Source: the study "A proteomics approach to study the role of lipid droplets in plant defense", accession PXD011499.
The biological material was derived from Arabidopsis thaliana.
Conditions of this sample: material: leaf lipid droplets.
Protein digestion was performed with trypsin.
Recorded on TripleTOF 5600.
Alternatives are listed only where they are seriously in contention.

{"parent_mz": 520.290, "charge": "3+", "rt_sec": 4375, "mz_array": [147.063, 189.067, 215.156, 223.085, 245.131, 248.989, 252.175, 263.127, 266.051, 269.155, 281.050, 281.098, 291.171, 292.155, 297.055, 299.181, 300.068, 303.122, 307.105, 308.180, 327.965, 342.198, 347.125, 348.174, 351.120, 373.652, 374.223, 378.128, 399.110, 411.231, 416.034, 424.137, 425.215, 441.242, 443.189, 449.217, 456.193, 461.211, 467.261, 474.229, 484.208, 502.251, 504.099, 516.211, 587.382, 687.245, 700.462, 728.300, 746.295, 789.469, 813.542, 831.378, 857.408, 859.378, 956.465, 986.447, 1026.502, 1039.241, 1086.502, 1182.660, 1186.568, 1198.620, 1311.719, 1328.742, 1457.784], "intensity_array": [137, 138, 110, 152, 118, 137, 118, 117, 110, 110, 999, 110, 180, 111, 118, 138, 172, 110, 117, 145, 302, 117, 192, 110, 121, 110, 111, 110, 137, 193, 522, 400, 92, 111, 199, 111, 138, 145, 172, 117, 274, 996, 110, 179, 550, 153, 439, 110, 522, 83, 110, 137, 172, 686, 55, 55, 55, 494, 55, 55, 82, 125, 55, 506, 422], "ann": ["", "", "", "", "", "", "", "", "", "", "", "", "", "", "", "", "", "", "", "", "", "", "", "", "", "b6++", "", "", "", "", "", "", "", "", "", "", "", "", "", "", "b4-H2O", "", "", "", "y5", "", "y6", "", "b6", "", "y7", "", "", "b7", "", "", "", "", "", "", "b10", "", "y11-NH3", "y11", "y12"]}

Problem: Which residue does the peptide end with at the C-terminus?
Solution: Lysine (K)

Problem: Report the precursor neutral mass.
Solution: 1557.848 Da, where the mass equals 3 times (m/z − 1.00728).

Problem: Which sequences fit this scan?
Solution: TEDREDLIDVLLK
Confidence in the match: fairly confident, 90%
Not ruled out: none in contention